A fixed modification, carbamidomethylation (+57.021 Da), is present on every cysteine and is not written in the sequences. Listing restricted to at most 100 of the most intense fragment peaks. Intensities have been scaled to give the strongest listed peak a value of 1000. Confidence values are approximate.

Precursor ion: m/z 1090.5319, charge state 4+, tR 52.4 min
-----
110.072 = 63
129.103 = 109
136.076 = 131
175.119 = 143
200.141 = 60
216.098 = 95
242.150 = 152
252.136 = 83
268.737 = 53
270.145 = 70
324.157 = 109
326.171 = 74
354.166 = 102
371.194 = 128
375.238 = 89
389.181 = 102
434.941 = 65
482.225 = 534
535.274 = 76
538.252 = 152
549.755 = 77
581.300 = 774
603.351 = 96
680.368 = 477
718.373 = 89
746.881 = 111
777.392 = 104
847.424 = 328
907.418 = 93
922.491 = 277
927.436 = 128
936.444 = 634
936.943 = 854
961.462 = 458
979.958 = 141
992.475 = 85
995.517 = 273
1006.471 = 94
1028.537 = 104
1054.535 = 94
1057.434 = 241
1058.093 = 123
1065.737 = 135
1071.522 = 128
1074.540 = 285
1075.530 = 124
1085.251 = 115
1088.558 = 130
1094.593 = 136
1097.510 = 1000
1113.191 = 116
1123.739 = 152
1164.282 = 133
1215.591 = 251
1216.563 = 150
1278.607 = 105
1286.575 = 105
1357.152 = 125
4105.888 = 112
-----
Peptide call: (-17.03)-QEIQVVLEKPNGFSQSPTALYSSPPEVDTCINEDVESLR
Confidence: good
Modifications: cyclisation to pyroglutamate on the N-terminus; Mass error: +1.9 ppm; Matched intensity: 50%; Bonds covered: 13 of 38; Protein: Tuftelin (TUFT1, Q9NNX1); Protein positions: 135-173; Order taken from the database: Q1-I3, L7-E8, K9-S23, P24-C30, V35-E36, S37-L38
Fragment assignments: 136.076 immonium Y; 175.119 y(1); 216.098 int(SQ); 242.150 int(IQ); 252.136 int(PTA-H2O); 270.145 int(PTA); 324.157 int(PPE); 326.171 a(3); 354.166 b(3); 371.194 int(EIQ); 375.238 y(3); 482.225 b(4); 538.252 int(PPEVD); 581.300 b(5); 603.351 y(5); 680.368 b(6); 718.373 y(6); 847.424 y(7); 922.491 b(8); 936.943 y(16)²⁺; 961.462 y(8); 1074.540 y(9); 1216.563 y(10)-H2O

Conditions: Sample organism: Homo sapiens. Enzyme: trypsin. MS2 fragmentation method: HCD.